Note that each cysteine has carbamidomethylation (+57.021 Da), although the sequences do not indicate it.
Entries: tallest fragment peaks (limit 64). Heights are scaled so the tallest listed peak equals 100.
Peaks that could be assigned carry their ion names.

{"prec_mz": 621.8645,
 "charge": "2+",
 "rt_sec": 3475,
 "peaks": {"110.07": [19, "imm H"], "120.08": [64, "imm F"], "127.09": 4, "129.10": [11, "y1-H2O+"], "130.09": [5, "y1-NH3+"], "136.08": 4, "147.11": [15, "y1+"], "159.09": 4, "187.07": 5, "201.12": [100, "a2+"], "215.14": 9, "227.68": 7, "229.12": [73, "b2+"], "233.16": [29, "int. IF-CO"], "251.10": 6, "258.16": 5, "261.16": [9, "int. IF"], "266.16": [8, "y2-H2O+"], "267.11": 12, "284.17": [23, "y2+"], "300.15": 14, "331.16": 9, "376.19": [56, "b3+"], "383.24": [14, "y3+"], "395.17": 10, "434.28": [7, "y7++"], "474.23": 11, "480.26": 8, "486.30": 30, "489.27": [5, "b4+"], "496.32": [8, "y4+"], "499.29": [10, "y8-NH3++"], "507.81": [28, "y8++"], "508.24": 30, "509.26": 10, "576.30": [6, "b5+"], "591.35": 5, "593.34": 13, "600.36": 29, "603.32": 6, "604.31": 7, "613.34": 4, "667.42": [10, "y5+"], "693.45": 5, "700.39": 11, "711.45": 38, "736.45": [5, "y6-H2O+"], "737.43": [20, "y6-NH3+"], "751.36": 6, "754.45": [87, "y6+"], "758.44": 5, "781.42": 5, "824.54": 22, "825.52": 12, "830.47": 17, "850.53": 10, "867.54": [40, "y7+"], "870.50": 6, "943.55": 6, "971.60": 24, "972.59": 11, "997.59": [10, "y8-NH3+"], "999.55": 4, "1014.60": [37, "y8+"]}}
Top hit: DIFISK(carb)IVHK
How sure: probable
PTMs: carbamylation on K6
Cleavages seen: 8 of 9
From protein: Leukocyte elastase inhibitor (SERPINB1, P30740)
Organism: Homo sapiens
Residues the ladder does not order: D1-I2

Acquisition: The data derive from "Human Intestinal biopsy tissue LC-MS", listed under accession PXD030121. Derived from Homo sapiens. Recorded for this sample: material: colon biopsy tissue; clinical group: severe ulcerative colitis; treatment: none (no infliximab history). enzyme=trypsin. MS2 spectra: HCD, acquired on Orbitrap Exploris 480.